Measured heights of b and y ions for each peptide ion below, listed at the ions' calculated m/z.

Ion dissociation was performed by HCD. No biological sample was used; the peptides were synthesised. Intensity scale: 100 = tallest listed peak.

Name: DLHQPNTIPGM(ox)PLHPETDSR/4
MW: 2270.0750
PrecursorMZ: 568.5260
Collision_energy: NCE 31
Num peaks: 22
175.119 2 y1
229.118 2 b2
262.151 47 y2
352.664 4 y6 2+
353.169 4 b6 2+
366.177 9 b3
403.693 22 b7 2+
421.194 4 y7 2+
451.547 18 y12 3+
478.226 4 y4
494.236 37 b4
526.262 17 y9 2+
599.780 4 y10 2+
607.268 1 y5
628.290 7 y11 2+
676.817 100 y12 2+
704.321 47 y6
705.331 23 b6
806.379 34 b7
841.380 16 y7
919.463 2 b8
1051.517 20 y9

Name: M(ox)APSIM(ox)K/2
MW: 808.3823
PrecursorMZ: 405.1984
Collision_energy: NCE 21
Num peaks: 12
147.113 3 y1
219.080 42 b2
294.148 4 y2
296.162 19 y5 2+
316.133 1 b3
331.681 1 y6 2+
403.165 1 b4
407.232 2 y3
494.264 5 y4
516.249 1 b5
591.317 100 y5
662.354 6 y6

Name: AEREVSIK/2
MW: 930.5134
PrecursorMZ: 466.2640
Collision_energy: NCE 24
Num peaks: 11
147.113 75 y1
201.087 4 b2
260.197 13 y2
336.669 5 b6 2+
347.229 9 y3
366.224 17 y6 2+
446.297 11 y4
486.231 11 b4
585.299 13 b5
672.331 56 b6
785.415 100 b7

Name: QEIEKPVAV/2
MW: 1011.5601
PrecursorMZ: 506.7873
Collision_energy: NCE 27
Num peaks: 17
118.086 86 y1
189.123 100 y2
258.108 47 b2
288.192 4 y3
371.193 9 b3
378.237 34 y7 2+
385.245 56 y4
412.729 5 b7 2+
448.248 28 b8 2+
500.235 5 b4
513.340 65 y5
628.330 4 b5
642.382 81 y6
755.466 99 y7
824.451 12 b7
884.509 15 y8
895.488 16 b8

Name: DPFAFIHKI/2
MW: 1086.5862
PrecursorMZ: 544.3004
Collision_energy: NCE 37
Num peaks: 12
132.102 23 y1
213.087 86 b2
260.197 73 y2
360.155 42 b3
397.256 100 y3
431.193 25 b4
486.787 12 y8 2+
510.340 18 y4
578.261 15 b5
657.408 32 y5
728.445 54 y6
875.514 43 y7

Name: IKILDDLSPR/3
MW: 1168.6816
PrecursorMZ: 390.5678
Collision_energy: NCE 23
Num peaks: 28
136.589 3 y2 2+
175.119 5 y1
180.106 6 y3 2+
234.681 1 b4 2+
236.648 4 y4 2+
242.186 5 b2
272.172 40 y2
292.194 4 b5 2+
294.161 1 y5 2+
349.708 14 b6 2+
351.674 1 y6 2+
355.270 4 b3
359.204 100 y3
406.250 3 b7 2+
449.766 2 b8 2+
464.759 1 y8 2+
468.354 3 b4
472.288 17 y4
498.292 1 b9 2+
528.806 32 y9 2+
583.381 6 b5
587.315 9 y5
698.408 48 b6
702.342 5 y6
811.492 8 b7
815.426 3 y7
898.524 1 b8
928.510 1 y8

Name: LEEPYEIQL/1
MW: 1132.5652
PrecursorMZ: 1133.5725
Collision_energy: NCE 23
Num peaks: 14
243.134 1 b2
260.160 2 y2
372.177 2 b3
373.245 2 y3
469.229 1 b4
502.287 3 y4
632.293 12 b5
665.350 1 y5
761.335 51 b6
762.403 63 y6
874.419 100 b7
891.446 17 y7
1002.478 45 b8
1020.488 1 y8

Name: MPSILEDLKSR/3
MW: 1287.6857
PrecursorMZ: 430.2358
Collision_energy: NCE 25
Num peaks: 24
175.119 1 y1
195.627 1 y3 2+
229.101 3 b2
252.169 24 y4 2+
262.151 5 y2
309.682 2 y5 2+
316.133 1 b3
374.203 1 y6 2+
390.246 5 y3
429.217 1 b4
430.745 13 y7 2+
487.287 9 y8 2+
503.330 3 y4
530.803 33 y9 2+
542.301 1 b5
579.330 100 y10 2+
618.357 5 y5
671.343 1 b6
747.400 9 y6
786.370 3 b7
860.484 9 y7
899.454 1 b8
973.568 2 y8
1060.600 2 y9